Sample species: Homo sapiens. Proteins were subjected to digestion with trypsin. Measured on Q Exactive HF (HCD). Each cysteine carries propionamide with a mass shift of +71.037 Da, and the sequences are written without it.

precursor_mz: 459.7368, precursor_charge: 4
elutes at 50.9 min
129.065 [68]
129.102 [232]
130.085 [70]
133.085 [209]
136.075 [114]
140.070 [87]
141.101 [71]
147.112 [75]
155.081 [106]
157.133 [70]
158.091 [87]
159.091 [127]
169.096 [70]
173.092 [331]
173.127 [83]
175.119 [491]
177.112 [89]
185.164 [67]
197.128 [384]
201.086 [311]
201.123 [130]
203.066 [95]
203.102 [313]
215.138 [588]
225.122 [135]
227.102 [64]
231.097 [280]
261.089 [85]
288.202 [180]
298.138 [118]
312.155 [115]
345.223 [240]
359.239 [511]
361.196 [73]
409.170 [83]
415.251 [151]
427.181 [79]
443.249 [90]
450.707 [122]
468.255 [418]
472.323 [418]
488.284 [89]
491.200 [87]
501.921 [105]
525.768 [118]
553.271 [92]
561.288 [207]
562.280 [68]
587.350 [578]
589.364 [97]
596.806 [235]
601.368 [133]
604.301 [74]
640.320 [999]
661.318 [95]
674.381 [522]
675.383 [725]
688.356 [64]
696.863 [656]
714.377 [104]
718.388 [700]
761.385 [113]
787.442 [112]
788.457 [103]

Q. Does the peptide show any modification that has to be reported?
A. Modifications to report: none.

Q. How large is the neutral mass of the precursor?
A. 1834.918 Da, calculated as (m/z − 1.00728) × 4.

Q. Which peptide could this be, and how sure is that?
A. GGVTEISAADKAEEFRR
Match probability: 99%

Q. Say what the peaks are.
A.
m/z 158.091: y1-NH3
m/z 175.119: y1
m/z 443.249: internal VTEI
m/z 468.255: y7 2+
m/z 525.768: y8 2+
m/z 561.288: y9 2+
m/z 596.806: y10 2+
m/z 640.320: y11 2+
m/z 688.356: y12-NH3 2+
m/z 696.863: y12 2+
m/z 761.385: y13 2+
Probable co-eluting peptide: ELSDIALR/2 at m/z 458.76, with y2 288.202, y3 359.239, y4 472.323, y5 587.350, y6 674.381